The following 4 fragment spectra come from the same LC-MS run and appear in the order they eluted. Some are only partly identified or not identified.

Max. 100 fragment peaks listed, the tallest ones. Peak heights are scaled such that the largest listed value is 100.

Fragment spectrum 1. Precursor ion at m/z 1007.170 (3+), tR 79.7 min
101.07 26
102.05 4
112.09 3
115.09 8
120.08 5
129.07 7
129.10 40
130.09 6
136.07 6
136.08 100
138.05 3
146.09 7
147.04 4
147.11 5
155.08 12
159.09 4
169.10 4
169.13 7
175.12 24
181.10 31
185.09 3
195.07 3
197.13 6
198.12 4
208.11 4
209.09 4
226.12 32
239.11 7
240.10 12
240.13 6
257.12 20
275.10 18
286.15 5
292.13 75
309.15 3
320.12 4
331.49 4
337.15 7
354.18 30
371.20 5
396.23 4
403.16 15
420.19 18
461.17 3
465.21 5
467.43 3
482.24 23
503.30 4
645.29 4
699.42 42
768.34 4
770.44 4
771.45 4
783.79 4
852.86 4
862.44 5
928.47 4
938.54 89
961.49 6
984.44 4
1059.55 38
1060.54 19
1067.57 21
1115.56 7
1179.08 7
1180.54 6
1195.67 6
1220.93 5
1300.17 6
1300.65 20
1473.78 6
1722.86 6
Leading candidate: YQQPQQQ(+0.98)PVAQSYGGYKEPAAPVSIQR 40%; YQQPQQ(+0.98)QPVAQSYGGYKEPAAPVSIQR 40%; YQQPQQQPVAQSYGGYKEPAAPVSIQR via the M+1 peak 10%; YQQPQ(+0.98)QQPVAQSYGGYKEPAAPVSIQR 5%
Source protein: LIM and SH3 domain protein 1 (LASP1, Q14847)
Protein's organism: Homo sapiens
Interpreted peaks, assuming the first:
101.07	immonium Q
102.05	immonium E
112.09	immonium R-NH3
136.08	immonium Y
169.10	int. PA
169.13	int. PV-CO
175.12	y(1)
197.13	int. PV
198.12	int. QP-CO
226.12	int. QP
240.13	int. PAA
257.12	int. QQ
275.10	b(2)-NH3
286.15	y(2)-NH3
292.13	b(2)
354.18	int. QQP
403.16	b(3)-NH3
420.19	b(3)
503.30	y(4)
645.29	b(5)
699.42	y(6)
770.44	y(7)
938.54	y(9)
961.49	y(18)++
1059.55	y(20)++
1067.57	y(10)
1115.56	y(21)-NH3++
1179.08	y(22)-H2O++
1195.67	y(11)
1300.65	y(24)++
1722.86	y(16)

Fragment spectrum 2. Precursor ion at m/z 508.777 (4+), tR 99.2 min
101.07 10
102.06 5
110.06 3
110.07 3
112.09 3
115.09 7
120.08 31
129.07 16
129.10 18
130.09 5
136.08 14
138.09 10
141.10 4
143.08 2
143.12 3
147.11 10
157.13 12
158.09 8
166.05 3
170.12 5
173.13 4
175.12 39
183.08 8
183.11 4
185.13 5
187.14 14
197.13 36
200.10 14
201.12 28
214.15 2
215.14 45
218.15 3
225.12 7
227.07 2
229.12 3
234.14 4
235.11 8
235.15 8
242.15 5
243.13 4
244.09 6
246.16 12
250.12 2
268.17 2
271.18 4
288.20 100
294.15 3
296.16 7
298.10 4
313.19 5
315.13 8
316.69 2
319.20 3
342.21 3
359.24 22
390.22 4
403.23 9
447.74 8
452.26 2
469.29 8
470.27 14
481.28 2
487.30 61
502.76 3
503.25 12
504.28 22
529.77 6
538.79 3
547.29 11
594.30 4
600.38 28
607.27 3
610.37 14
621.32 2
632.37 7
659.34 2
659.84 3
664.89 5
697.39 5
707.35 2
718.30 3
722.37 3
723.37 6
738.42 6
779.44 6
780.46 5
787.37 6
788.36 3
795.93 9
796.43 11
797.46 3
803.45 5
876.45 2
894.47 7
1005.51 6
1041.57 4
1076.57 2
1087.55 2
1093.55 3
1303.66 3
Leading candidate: (+43.01)-Q(+0.98)RLVREIAQDFKTDLR 95%
Monoisotopic mass: 2031.0861 Da
Interpreted peaks:
101.07	immonium Q
102.06	immonium E
112.09	immonium R-NH3
120.08	immonium F
158.09	y(1)-NH3
175.12	y(1)
271.18	y(2)-NH3
288.20	y(2)
313.19	int. IAQ
315.13	int. AQD
316.69	y(5)++
390.22	y(6)++
403.23	y(3)
447.74	y(7)++
470.27	b(7)++
502.76	y(8)-H2O++
503.25	y(8)-NH3++
504.28	y(4)
547.29	y(9)++
632.37	y(5)
659.34	y(11)-H2O++
659.84	y(11)-NH3++
779.44	y(6)
795.93	y(13)++
796.43	y(13)++ isotope
876.45	y(7)-H2O
894.47	y(7)
1005.51	y(8)-NH3
1093.55	y(9)

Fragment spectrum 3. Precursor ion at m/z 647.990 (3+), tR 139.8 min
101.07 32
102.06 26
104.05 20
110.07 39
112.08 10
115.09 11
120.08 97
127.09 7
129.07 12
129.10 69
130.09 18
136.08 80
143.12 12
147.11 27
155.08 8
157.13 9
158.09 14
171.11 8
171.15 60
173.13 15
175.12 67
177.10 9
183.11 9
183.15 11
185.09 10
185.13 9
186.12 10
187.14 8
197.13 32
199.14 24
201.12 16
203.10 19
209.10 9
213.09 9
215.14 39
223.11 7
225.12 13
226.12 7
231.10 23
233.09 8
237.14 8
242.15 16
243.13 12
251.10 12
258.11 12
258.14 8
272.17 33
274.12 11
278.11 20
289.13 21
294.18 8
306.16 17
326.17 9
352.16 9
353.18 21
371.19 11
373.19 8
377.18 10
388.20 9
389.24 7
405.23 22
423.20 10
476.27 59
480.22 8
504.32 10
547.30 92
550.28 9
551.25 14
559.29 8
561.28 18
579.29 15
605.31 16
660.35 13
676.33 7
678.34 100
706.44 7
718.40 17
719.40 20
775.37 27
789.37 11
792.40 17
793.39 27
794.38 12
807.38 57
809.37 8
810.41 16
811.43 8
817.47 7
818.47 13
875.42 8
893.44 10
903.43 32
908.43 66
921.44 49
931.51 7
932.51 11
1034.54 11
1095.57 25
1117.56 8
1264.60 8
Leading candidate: ELQAHVDQITEMAAVMR 99%
Monoisotopic mass: 1940.9448 Da
Source protein: FGFR1 oncogene partner 2 (FGFR1OP2, Q9NVK5)
Protein's organism: Homo sapiens
Interpreted peaks:
101.07	immonium Q
102.06	a(1)
104.05	immonium M
110.07	immonium H
143.12	int. AV-CO
158.09	y(1)-NH3
171.11	int. AV
175.12	y(1)
203.10	int. TE-CO
209.10	int. AH
213.09	int. TE-H2O
215.14	a(2)
225.12	b(2)-H2O
231.10	int. TE
237.14	int. HV
242.15	int. LQ
243.13	b(2)
274.12	int. MAA
289.13	y(2)-NH3
306.16	y(2)
352.16	int. HVD
353.18	b(3)-H2O
371.19	b(3)
373.19	int. MAAV
388.20	y(3)-NH3
405.23	y(3)
423.20	int. AHVD
476.27	y(4)
480.22	int. HVDQ
547.30	y(5)
559.29	b(10)-H2O++
561.28	b(5)-H2O
579.29	b(5)
660.35	b(6)-H2O
775.37	b(7)-H2O
789.37	y(7)-H2O
793.39	b(7)
807.38	y(7)
875.42	b(16)-H2O++
893.44	a(8)
903.43	b(8)-H2O
908.43	y(8)
921.44	b(8)
1117.56	b(10)-H2O

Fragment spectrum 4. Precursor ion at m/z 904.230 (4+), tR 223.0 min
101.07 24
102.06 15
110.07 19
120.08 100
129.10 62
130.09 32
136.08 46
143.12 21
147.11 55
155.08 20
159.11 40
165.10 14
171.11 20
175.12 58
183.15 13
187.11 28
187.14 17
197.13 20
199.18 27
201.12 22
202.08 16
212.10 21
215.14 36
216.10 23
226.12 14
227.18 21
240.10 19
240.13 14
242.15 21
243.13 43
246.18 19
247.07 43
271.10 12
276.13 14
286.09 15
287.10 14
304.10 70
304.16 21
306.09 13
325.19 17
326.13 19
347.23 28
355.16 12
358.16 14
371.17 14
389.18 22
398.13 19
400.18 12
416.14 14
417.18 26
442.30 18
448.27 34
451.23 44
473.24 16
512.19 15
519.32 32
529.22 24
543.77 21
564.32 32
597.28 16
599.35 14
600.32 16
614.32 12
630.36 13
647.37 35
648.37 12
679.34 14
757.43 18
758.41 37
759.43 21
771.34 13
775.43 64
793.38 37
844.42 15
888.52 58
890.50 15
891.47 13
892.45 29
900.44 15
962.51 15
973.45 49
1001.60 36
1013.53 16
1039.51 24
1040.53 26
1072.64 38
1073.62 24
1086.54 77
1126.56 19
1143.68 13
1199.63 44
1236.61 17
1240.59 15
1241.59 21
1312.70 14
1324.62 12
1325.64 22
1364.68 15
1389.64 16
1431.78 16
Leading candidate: SVSQAQKDELILEGNDIELVSNSAALIQQATTVK via the M+1 peak 85%; SVSQAQKDELILEGN(+0.98)DIELVSNSAALIQQATTVK 5%
Monoisotopic mass: 3611.8894 Da
Source protein: Large ribosomal subunit protein uL6 (RPL9, P32969)
Protein's organism: Homo sapiens
Interpreted peaks, assuming the first:
101.07	immonium Q
102.06	immonium E
129.10	y(1)-H2O
130.09	y(1)-NH3
147.11	y(1)
159.11	a(2)
187.11	b(2)
246.18	y(2)
287.10	int. GND
347.23	y(3)
358.16	int. DEL
400.18	int. GNDI
416.14	int. EGND
448.27	y(4)
473.24	b(5)
519.32	y(5)
543.77	b(10)++
600.32	b(11)++
630.36	y(6)-NH3
647.37	y(6)
757.43	y(7)-H2O
758.41	y(7)-NH3
775.43	y(7)
844.42	b(8)
888.52	y(8)
973.45	b(9)
1001.60	y(9)
1072.64	y(10)
1086.54	b(10)
1126.56	b(21)-NH3++
1143.68	y(11)
1199.63	b(11)
1312.70	b(12)
1431.78	y(14)

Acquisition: The sample analysed here came from Homo sapiens. Experimental condition: material: peripheral blood mononuclear cells; treatment: untreated control; extract: nuclear proteins; method: Q Exactive LC-MS/MS. MS2 fragmentation method: HCD.